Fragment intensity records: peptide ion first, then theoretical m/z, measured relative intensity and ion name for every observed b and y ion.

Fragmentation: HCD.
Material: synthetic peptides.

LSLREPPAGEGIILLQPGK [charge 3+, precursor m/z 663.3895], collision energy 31
- 147.113, 13% y1
- 201.123, 8% b2
- 204.134, 7% y2
- 301.187, 100% y3
- 348.706, 4% b6 2+
- 384.753, 4% y7 2+
- 397.232, 3% b7 2+
- 429.246, 11% y4
- 461.261, 6% b9 2+
- 470.309, 5% b4
- 525.783, 7% b10 2+
- 542.330, 28% y5
- 554.293, 42% b11 2+
- 599.351, 13% b5
- 610.835, 19% b12 2+
- 646.882, 21% y13 2+
- 655.414, 43% y6
- 667.377, 9% b13 2+
- 695.409, 2% y14 2+
- 696.404, 8% b6
- 723.919, 2% b14 2+
- 768.498, 53% y7
- 864.494, 28% b8
- 881.582, 4% y8
- 894.523, 2% y17 2+
- 921.515, 15% b9
- 921.528, 15% b18 2+
- 938.039, 4% y18 2+
- 1050.558, 13% b10
- 1107.579, 51% b11
- 1124.667, 2% y11
- 1195.704, 2% y12
- 1220.663, 19% b12
- 1292.757, 2% y13
- 1333.747, 2% b13

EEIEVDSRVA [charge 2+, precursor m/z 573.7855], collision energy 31
- 189.123, 19% y2
- 259.092, 66% b2
- 432.257, 80% y4
- 547.283, 100% y5
- 646.352, 88% y6
- 775.394, 98% y7
- 888.479, 52% y8

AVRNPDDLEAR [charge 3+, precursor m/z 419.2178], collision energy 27
- 164.111, 1% b3 2+
- 171.113, 14% b2
- 175.119, 16% y1
- 188.103, 1% y3 2+
- 221.132, 2% b4 2+
- 244.645, 7% y4 2+
- 246.156, 65% y2
- 269.658, 9% b5 2+
- 302.158, 1% y5 2+
- 327.172, 18% b6 2+
- 327.214, 11% b3
- 375.199, 100% y3
- 384.685, 15% b7 2+
- 408.198, 21% y7 2+
- 441.257, 81% b4
- 465.220, 1% y8 2+
- 488.283, 48% y4
- 538.310, 1% b5
- 543.270, 63% y9 2+
- 592.805, 19% y10 2+
- 603.310, 84% y5
- 653.337, 11% b6
- 718.337, 14% y6
- 768.363, 38% b7
- 815.389, 1% y7
- 881.448, 3% b8
- 929.432, 1% y8

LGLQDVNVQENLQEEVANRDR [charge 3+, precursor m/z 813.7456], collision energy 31
- 171.113, 15% b2
- 175.119, 16% y1
- 284.197, 12% b3
- 290.146, 2% y2
- 316.167, 1% y5 2+
- 365.701, 1% y6 2+
- 412.255, 8% b4
- 430.223, 2% y7 2+
- 494.744, 2% y8 2+
- 527.282, 9% b5
- 558.773, 2% y9 2+
- 615.315, 4% y10 2+
- 626.351, 2% b6
- 672.337, 11% y11 2+
- 730.395, 2% y6
- 736.858, 15% y12 2+
- 740.394, 2% b7
- 800.887, 45% y13 2+
- 839.462, 2% b8
- 850.422, 31% y14 2+
- 859.438, 3% y7
- 907.443, 100% y15 2+
- 956.977, 49% y16 2+
- 1014.491, 85% y17 2+
- 1078.520, 30% y18 2+
- 1135.062, 4% y19 2+
- 1163.573, 14% y20 2+

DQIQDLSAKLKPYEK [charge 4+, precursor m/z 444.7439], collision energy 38
- 147.113, 51% y1
- 222.127, 2% y5 3+
- 244.093, 69% b2
- 268.639, 10% y4 2+
- 276.155, 24% y2
- 332.687, 3% y5 2+
- 355.210, 4% y9 3+
- 357.177, 17% b3
- 389.229, 3% y6 2+
- 439.219, 19% y3
- 453.276, 11% y7 2+
- 488.795, 11% y8 2+
- 500.259, 3% b9 2+
- 532.311, 36% y9 2+
- 536.271, 100% y4
- 588.853, 10% y10 2+
- 646.366, 15% y11 2+
- 664.366, 26% y5
- 710.396, 4% y12 2+
- 777.451, 24% y6
- 905.545, 10% y7
- 976.583, 4% y8
- 1063.615, 7% y9

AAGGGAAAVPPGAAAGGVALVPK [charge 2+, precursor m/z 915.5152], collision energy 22
- 244.166, 4% y2
- 314.146, 2% b5
- 343.234, 2% y3
- 385.183, 6% b6
- 456.220, 8% b7
- 527.257, 23% b8
- 602.856, 10% y14 2+
- 626.326, 68% b9
- 723.378, 2% b10
- 1107.652, 2% y13
- 1204.705, 100% y14
- 1303.773, 7% y15
- 1374.810, 4% y16
- 1445.848, 1% y17
- 1487.797, 1% b20
- 1586.865, 2% b21